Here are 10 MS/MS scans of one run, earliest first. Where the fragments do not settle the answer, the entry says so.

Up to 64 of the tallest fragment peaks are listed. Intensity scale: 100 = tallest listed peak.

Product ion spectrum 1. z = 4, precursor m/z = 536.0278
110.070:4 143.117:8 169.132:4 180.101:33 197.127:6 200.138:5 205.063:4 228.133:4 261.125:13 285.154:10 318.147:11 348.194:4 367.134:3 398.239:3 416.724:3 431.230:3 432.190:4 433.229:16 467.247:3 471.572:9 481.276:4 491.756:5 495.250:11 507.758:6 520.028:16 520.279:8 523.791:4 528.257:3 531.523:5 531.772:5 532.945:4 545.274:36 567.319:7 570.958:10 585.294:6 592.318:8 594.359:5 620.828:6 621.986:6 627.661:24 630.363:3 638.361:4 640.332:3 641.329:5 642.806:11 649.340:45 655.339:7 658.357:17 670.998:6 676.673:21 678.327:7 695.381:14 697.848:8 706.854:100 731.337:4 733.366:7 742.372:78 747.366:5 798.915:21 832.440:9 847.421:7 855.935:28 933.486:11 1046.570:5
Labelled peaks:
| m/z | ion |
|---|---|
| 567.319 | y(4) |
| 638.361 | y(5) |
| 695.381 | y(6) |
| 348.194 | y(6)++ |
| 832.440 | y(7) |
| 416.724 | y(7)++ |
| 933.486 | y(8) |
| 467.247 | y(8)++ |
| 1046.570 | y(9) |
| 523.791 | y(9)++ |
| 592.318 | y(10)++ |
| 620.828 | y(11)++ |
| 649.340 | y(12)++ |
| 433.229 | y(12)+++ |
| 706.854 | y(13)++ |
| 471.572 | y(13)+++ |
| 742.372 | y(14)++ |
| 495.250 | y(14)+++ |
| 798.915 | y(15)++ |
| 532.945 | y(15)+++ |
| 855.935 | y(16)++ |
| 570.958 | y(16)+++ |
| 627.661 | y(18)+++ |
| 676.673 | y(19)+++ |
| 507.758 | y(19)++++ |
| 261.125 | b(2) |
| 318.147 | b(3) |
| 431.230 | b(4) |
| 545.274 | b(5) |
| 658.357 | b(6) |
| 640.332 | y(12)-H2O++ |
| 697.848 | y(13)-H2O++ |
| 733.366 | y(14)-H2O++ |
| 847.421 | y(16)-NH3++ |
| 197.127 | b(2)-CH4SO |
| 481.276 | b(5)-CH4SO |
| 594.359 | b(6)-CH4SO |
| 641.329 | b(6)-NH3 |
| 630.363 | a(6) |
| 520.028 | prec-CH4SO++++ |
| 531.523 | prec-H2O++++ |
| 531.772 | prec-NH3++++ |
| 200.138 | internal-LN-CO |
| 205.063 | internal-M[Oxidation]G |
| 228.133 | internal-LN |
| 285.154 | internal-GLN |
| 367.134 | internal-DGGH |
| 398.239 | internal-GLNL |
| 432.190 | internal-M[Oxidation]GLN |
| 110.070 | immonium H |
| 520.279 | prec-CH4SO++++ isotope |
Peptide: IM[Oxidation]GLNLADGGHLTHGAYTRK 0.99
Chemical formula: C92H149N29O28S
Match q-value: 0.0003
Protein: glycine hydroxymethyltransferase (FGENESH: predicted gene_10.321, A0A0K3CKY5)
Residues: 130-149

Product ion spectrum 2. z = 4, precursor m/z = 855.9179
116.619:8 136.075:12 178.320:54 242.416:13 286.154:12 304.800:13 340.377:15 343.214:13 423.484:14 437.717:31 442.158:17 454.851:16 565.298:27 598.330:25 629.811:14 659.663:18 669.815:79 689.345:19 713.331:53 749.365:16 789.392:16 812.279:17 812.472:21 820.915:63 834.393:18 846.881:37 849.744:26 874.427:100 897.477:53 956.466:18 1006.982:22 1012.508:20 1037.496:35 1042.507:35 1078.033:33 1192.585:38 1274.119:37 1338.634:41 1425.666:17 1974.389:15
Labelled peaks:
| m/z | ion |
|---|---|
| 565.298 | y(5) |
| 874.427 | y(8) |
| 437.717 | y(8)++ |
| 1037.496 | y(9) |
| 820.915 | b(15)++ |
| 956.466 | b(18)++ |
| 1006.982 | b(19)++ |
| 1042.507 | b(20)++ |
| 1078.033 | b(21)++ |
| 1192.585 | b(23)++ |
| 1274.119 | b(24)++ |
| 849.744 | b(24)+++ |
| 136.075 | immonium Y |
Peptide: TLDRPTTPTRPSDTTPSSTAATQYPPDPYSAK 0.90
Chemical formula: C147H230N40O54
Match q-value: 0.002

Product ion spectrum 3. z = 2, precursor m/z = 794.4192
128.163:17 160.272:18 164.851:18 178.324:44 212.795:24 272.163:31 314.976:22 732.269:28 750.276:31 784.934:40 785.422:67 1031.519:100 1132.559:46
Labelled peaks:
| m/z | ion |
|---|---|
| 1031.519 | y(10) |
| 1132.559 | y(11) |
| 272.163 | b(3) |
| 785.422 | prec-H2O++ |
Peptide: TVAALTPSTAQADVSR 0.60

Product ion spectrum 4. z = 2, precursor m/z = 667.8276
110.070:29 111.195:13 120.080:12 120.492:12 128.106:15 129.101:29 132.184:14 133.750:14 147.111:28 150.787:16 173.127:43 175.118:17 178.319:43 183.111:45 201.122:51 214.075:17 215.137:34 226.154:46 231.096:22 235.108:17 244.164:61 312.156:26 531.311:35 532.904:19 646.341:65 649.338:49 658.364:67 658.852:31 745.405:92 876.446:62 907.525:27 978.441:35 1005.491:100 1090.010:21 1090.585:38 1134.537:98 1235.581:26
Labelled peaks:
| m/z | ion |
|---|---|
| 147.111 | y(1) |
| 531.311 | y(5) |
| 646.341 | y(6) |
| 745.405 | y(7) |
| 876.446 | y(8) |
| 1005.491 | y(9) |
| 1134.537 | y(10) |
| 1235.581 | y(11) |
| 201.122 | b(2) |
| 129.101 | y(1)-H2O |
| 183.111 | b(2)-H2O |
| 312.156 | b(3)-H2O |
| 173.127 | a(2) |
| 231.096 | internal-TE |
Peptide: VTEEMVDAELAK 0.99
Chemical formula: C56H95N13O22S
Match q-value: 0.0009

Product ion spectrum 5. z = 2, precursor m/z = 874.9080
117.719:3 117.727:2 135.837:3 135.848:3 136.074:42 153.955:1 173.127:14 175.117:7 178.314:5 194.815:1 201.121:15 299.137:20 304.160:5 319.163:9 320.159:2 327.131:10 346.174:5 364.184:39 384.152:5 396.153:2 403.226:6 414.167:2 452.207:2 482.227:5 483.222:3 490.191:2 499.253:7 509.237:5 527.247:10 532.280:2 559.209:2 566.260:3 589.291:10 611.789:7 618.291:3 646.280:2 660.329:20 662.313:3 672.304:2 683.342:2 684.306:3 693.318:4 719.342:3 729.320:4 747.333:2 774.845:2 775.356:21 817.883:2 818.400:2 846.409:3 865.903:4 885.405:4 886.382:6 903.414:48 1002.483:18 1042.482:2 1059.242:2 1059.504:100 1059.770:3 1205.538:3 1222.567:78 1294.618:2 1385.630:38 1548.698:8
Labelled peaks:
| m/z | ion |
|---|---|
| 175.117 | y(1) |
| 304.160 | y(2) |
| 403.226 | y(3) |
| 589.291 | y(5) |
| 660.329 | y(6) |
| 775.356 | y(7) |
| 903.414 | y(8) |
| 452.207 | y(8)++ |
| 1002.483 | y(9) |
| 1059.504 | y(10) |
| 1222.567 | y(11) |
| 611.789 | y(11)++ |
| 1385.630 | y(12) |
| 693.318 | y(12)++ |
| 1548.698 | y(13) |
| 774.845 | y(13)++ |
| 201.121 | b(2) |
| 364.184 | b(3) |
| 527.247 | b(4) |
| 747.333 | b(6) |
| 846.409 | b(7) |
| 885.405 | y(8)-H2O |
| 886.382 | y(8)-NH3 |
| 1042.482 | y(10)-NH3 |
| 1205.538 | y(11)-NH3 |
| 684.306 | y(12)-H2O++ |
| 346.174 | b(3)-H2O |
| 509.237 | b(4)-H2O |
| 672.304 | b(5)-H2O |
| 729.320 | b(6)-H2O |
| 173.127 | a(2) |
| 499.253 | a(4) |
| 719.342 | a(6) |
| 818.400 | a(7) |
| 865.903 | prec-H2O++ |
| 299.137 | internal-YY-CO |
| 320.159 | internal-YGV |
| 327.131 | internal-YY |
| 384.152 | internal-YYG |
| 483.222 | internal-YYGV |
| 136.074 | immonium Y |
Peptide: SLYYYGVQDAGEVER 0.99
Chemical formula: C78H113N19O27
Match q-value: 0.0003

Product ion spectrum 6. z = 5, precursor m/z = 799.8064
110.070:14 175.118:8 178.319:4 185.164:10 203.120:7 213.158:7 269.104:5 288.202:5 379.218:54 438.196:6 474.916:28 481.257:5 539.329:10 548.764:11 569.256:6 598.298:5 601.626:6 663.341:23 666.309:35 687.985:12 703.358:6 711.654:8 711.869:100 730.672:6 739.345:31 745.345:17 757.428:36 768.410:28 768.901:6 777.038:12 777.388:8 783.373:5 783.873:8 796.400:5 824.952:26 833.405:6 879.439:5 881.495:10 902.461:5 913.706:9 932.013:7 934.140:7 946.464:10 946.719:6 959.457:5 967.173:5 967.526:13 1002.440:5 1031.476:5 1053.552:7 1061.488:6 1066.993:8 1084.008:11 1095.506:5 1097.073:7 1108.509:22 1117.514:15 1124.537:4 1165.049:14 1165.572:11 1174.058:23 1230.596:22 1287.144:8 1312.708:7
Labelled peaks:
| m/z | ion |
|---|---|
| 175.118 | y(1) |
| 757.428 | y(6) |
| 379.218 | y(6)++ |
| 663.341 | y(11)++ |
| 711.869 | y(12)++ |
| 474.916 | y(12)+++ |
| 768.410 | y(13)++ |
| 824.952 | y(14)++ |
| 881.495 | y(15)++ |
| 932.013 | y(16)++ |
| 967.526 | y(17)++ |
| 1053.552 | y(19)++ |
| 1097.073 | y(20)++ |
| 934.140 | y(26)+++ |
| 967.173 | y(27)+++ |
| 213.158 | b(2) |
| 481.257 | b(4) |
| 959.457 | b(8) |
| 548.764 | b(9)++ |
| 598.298 | b(10)++ |
| 783.873 | b(14)++ |
| 833.405 | b(15)++ |
| 601.626 | b(16)+++ |
| 1031.476 | b(19)++ |
| 687.985 | b(19)+++ |
| 1066.993 | b(20)++ |
| 711.654 | b(20)+++ |
| 1117.514 | b(21)++ |
| 745.345 | b(21)+++ |
| 1174.058 | b(22)++ |
| 1230.596 | b(23)++ |
| 1287.144 | b(24)++ |
| 703.358 | y(12)-NH3++ |
| 1108.509 | b(21)-H2O++ |
| 1165.049 | b(22)-H2O++ |
| 185.164 | a(2) |
| 796.400 | prec-NH3^5 |
| 269.104 | internal-MH |
| 438.196 | internal-PPQD |
| 569.256 | internal-PQDLD |
| 666.309 | internal-PPQDLD |
| 110.070 | immonium H |
Peptide: LVMHYVSEHVENAGVHSGDATLILPPQDLDPETVRR 0.99
Chemical formula: C174H276N50O56S
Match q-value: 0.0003

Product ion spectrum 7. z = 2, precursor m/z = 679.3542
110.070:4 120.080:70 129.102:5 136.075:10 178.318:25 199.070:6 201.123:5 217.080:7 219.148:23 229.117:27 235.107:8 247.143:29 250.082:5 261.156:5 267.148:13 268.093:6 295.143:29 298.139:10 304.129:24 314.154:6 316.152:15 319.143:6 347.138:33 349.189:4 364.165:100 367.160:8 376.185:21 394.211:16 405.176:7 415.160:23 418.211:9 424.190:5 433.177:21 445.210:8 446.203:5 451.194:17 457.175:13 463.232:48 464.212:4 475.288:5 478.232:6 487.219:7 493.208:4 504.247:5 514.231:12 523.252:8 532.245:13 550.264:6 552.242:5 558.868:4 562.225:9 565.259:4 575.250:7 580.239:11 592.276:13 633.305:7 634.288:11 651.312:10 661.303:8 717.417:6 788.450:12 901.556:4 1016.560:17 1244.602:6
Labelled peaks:
| m/z | ion |
|---|---|
| 261.156 | y(2) |
| 475.288 | y(4) |
| 717.417 | y(6) |
| 788.450 | y(7) |
| 1016.560 | y(9) |
| 457.175 | b(3) |
| 129.102 | y(1)-H2O |
| 552.242 | b(4)-H2O |
| 314.154 | a(2) |
Peptide: LC[Nethylmaleimide]DLAEITLNK 0.90
Chemical formula: C59H100N14O20S
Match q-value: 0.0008

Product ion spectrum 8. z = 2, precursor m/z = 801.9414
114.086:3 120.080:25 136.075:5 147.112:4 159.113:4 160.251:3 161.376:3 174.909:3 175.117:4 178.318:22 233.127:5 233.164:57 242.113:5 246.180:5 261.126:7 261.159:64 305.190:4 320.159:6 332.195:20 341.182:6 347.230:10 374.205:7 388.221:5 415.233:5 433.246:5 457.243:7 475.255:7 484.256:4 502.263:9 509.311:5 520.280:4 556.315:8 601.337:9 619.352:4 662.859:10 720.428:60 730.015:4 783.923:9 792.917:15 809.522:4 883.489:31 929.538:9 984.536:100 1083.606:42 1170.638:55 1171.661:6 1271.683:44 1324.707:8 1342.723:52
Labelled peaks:
| m/z | ion |
|---|---|
| 147.112 | y(1) |
| 246.180 | y(2) |
| 347.230 | y(3) |
| 720.428 | y(6) |
| 883.489 | y(7) |
| 984.536 | y(8) |
| 1083.606 | y(9) |
| 1170.638 | y(10) |
| 1271.683 | y(11) |
| 1342.723 | y(12) |
| 261.159 | b(2) |
| 332.195 | b(3) |
| 433.246 | b(4) |
| 520.280 | b(5) |
| 484.256 | y(8)-NH3++ |
| 1324.707 | y(12)-H2O |
| 662.859 | y(12)-H2O++ |
| 415.233 | b(4)-H2O |
| 502.263 | b(5)-H2O |
| 601.337 | b(6)-H2O |
| 233.164 | a(2) |
| 320.159 | internal-FAT |
| 374.205 | internal-PYL |
| 475.255 | internal-PYLT |
| 120.080 | immonium F |
| 136.075 | immonium Y |
Peptide: LFATSVTYPYLTVK 0.99
Chemical formula: C78H119N15O21
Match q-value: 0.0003

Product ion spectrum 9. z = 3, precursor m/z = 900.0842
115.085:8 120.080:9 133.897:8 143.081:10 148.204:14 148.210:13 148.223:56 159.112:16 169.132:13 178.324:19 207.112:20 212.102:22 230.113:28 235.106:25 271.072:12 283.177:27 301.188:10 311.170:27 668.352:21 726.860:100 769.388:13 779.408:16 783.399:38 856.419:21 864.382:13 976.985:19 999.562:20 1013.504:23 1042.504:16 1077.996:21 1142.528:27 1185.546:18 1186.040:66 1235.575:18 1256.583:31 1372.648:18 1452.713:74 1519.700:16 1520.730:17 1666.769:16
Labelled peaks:
| m/z | ion |
|---|---|
| 668.352 | y(5) |
| 769.388 | y(6) |
| 856.419 | y(7) |
| 1042.504 | y(8) |
| 1372.648 | y(12) |
| 1519.700 | y(13) |
| 1666.769 | y(14) |
| 1185.546 | y(21)++ |
| 143.081 | b(2) |
| 230.113 | b(3) |
| 212.102 | b(3)-H2O |
| 311.170 | b(4)-H2O |
| 115.085 | a(2) |
| 120.080 | immonium F |
Peptide: AASVSESDGEVFFTTGAWSTPTHWK 0.90
Chemical formula: C122H172N30O40
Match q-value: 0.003
Protein: type I protein arginine methyltransferase (FGENESH: predicted gene_11.285, A0A0K3CLV8)
Residues: 484-508

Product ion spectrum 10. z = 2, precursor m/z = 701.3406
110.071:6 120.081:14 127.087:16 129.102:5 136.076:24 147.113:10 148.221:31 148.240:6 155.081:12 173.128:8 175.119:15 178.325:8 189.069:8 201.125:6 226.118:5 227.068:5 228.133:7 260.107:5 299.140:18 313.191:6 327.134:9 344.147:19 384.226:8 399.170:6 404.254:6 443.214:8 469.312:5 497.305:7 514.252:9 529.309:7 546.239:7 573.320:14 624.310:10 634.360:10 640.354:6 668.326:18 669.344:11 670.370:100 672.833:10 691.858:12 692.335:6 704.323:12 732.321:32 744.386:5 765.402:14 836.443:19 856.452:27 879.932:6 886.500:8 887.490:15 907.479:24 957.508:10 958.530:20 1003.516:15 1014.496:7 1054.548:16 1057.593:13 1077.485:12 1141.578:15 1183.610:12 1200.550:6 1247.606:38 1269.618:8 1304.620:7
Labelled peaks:
| m/z | ion |
|---|---|
| 175.119 | y(1) |
| 573.320 | y(5) |
| 670.370 | y(6) |
| 856.452 | y(7) |
| 1003.516 | y(8) |
| 1247.606 | y(10) |
| 624.310 | y(10)++ |
| 672.833 | y(11)++ |
| 155.081 | b(2) |
| 399.170 | b(4) |
| 546.239 | b(5) |
| 732.321 | b(6) |
| 1183.610 | y(10)-CH4SO |
| 127.087 | a(2) |
| 704.323 | a(6) |
| 669.344 | prec-CH4SO++ |
| 692.335 | prec-H2O++ |
| 120.081 | immonium F |
Peptide: GPPM[Oxidation]FWPPPFGR 0.99
Chemical formula: C69H92N16O14S
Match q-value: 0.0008

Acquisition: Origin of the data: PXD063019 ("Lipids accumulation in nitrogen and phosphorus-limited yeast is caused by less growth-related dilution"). Species listed for the study: Yarrowia lipolytica and Rhodotorula toruloides. Recorded for this sample: strain: IFO0880; material: cells; method: label-free data-dependent acquisition, Orbitrap Fusion Lumos. Digestion protease: trypsin. The fragmentation method was HCD.